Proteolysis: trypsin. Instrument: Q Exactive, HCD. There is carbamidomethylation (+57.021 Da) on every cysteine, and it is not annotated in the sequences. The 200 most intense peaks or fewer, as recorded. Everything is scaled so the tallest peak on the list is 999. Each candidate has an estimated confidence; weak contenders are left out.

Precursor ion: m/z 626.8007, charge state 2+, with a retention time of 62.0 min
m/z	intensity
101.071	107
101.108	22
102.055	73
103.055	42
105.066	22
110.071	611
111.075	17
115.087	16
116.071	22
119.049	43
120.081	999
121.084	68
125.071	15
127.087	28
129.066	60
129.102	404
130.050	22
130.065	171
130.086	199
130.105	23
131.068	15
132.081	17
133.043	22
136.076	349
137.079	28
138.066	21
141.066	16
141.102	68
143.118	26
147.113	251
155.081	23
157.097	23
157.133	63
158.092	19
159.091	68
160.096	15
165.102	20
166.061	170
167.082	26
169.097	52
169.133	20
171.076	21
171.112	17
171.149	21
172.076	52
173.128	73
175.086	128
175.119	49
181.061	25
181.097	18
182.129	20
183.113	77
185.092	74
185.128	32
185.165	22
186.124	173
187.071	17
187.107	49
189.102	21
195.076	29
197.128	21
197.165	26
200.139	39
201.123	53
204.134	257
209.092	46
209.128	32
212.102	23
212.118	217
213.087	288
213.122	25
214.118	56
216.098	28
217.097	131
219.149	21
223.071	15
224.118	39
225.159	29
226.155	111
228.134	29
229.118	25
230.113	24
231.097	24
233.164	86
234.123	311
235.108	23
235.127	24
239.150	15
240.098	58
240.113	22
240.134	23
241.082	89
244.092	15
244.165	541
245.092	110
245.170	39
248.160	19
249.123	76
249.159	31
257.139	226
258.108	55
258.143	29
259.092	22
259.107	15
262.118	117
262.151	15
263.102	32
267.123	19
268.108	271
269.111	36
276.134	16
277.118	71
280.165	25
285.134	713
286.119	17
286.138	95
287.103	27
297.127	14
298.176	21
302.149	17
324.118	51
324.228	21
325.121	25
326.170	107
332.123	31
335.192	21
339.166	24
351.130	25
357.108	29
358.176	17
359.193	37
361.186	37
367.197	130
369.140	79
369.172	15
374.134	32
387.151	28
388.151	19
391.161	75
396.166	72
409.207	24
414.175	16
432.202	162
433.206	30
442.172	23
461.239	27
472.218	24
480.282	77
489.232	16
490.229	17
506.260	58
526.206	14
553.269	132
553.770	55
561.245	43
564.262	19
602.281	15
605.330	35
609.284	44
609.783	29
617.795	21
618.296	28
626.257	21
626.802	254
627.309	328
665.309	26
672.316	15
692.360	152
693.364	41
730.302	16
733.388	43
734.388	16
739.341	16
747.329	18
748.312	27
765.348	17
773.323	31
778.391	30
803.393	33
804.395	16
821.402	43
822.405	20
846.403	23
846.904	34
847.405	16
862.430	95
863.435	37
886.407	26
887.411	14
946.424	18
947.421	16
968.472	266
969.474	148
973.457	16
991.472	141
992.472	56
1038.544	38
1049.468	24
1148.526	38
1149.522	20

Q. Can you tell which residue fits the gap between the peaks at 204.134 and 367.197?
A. Peak-to-peak difference 163.063; matches tyrosine (Y), residue mass 163.063.

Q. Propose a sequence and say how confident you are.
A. FHFEPDLYGK
Confidence: near certain, 99%

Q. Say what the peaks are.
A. 120.081: imm. F, 285.134: b2+, 110.071: imm. H, 129.102: y1-H2O+, 136.076: imm. Y, 627.309: precursor++ M+1, 213.087: int. PD, 968.472: y8+, 204.134: y2+, 626.802: precursor++, 147.113: y1+, 257.139: a2+, 130.086: y1-NH3+, 186.124: y2-H2O+, 432.202: b3+, 692.360: y6+, 969.474: y8+ M+1, 553.269: y9++, 367.197: y3+, 326.170: int. PDL, 286.138: b2+ M+1, 480.282: y4+, 249.123: int. FE-CO, 185.092: int. PD-CO, 102.055: imm. E, 396.166: int. HFE-H2O, 277.118: int. FE, 121.084: imm. F M+1, 553.770: y9++ M+1, 201.123: int. DL-CO, 187.107: y2-NH3+, 561.245: b4+, 821.402: y7+, 693.364: y6+ M+1, 803.393: y7-H2O+, 773.323: b6+, 433.206: b3+ M+1, 258.143: a2+ M+1, 618.296: precursor-H2O++ M+1, 137.079: imm. Y M+1, 886.407: b7+, 229.118: int. DL, 1049.468: b8+, 101.108: imm. K, 617.795: precursor-H2O++, 822.405: y7+ M+1, 267.123: b2-H2O+, 111.075: imm. H M+1, 414.175: int. HFE, 804.395: y7-H2O+ M+1, 489.232: int. PDLY, 259.107: int. FE-H2O, 887.411: b7+ M+1

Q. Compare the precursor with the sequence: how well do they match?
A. -4.4 ppm, based on a calculated m/z of 626.8035.

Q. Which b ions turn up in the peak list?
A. b2, b3, b4, b6, b7 and b8.

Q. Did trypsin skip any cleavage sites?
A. Missed cleavages: none.